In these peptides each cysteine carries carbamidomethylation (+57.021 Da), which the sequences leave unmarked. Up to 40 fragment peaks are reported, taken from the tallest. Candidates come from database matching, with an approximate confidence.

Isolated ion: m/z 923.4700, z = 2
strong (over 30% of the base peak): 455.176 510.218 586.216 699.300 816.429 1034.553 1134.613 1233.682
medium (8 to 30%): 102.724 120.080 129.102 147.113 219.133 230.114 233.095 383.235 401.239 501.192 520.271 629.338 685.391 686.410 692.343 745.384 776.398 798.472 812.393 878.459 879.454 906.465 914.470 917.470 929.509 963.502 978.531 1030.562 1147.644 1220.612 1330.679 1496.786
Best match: (pyro)-QIDDMLIAKDKEIMTV (confidence 0.99)
PTMs: cyclisation to pyroglutamate on the N-terminus
Organism: Bacteroides intestinalis
Residues whose order the peaks leave open: Q1-D4, A8-E12, I13-M14, T15-V16
Interpreted peaks: y2 = 219.133, int(MT) = 233.095, b4 = 455.176, b5 = 586.216, b12++ = 692.343, b6 = 699.300, y13-NH3++ = 745.384, p-H2O++ = 914.470, y9 = 1034.553, y10 = 1147.644

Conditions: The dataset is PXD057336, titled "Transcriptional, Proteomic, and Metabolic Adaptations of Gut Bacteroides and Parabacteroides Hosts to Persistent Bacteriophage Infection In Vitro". Peptides were produced with trypsin as the protease. The measurements used Orbitrap Exploris 480 as the mass spectrometer and HCD for fragmentation.